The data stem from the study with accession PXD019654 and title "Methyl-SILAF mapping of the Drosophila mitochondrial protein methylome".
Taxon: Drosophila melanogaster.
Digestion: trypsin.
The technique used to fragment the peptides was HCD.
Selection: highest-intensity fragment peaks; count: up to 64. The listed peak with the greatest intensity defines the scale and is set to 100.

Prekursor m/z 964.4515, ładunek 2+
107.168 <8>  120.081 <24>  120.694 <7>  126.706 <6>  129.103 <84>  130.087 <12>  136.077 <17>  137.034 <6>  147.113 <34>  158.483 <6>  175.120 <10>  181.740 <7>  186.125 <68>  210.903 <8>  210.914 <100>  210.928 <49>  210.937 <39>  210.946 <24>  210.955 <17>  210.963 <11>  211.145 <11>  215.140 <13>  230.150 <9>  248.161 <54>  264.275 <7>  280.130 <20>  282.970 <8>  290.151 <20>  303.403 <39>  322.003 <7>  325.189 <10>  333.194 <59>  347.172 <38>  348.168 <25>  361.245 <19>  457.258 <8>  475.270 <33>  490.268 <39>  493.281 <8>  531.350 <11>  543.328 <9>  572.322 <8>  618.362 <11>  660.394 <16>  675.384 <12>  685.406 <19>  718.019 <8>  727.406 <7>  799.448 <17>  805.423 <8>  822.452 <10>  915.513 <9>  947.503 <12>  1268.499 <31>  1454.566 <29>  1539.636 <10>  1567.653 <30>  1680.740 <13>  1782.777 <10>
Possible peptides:
1. (+27.99)-YRPGYNADMGDEGLLTK (prob. 35%)
Peak assignments:
129.103	y1-H2O
130.087	y1-NH3
136.077	Y immonium
147.113	y1
230.150	y2-H2O
248.161	y2
348.168	b2
361.245	y3
531.350	y5
660.394	y6
1268.499	b11
1454.566	b13
1567.653	b14
1680.740	b15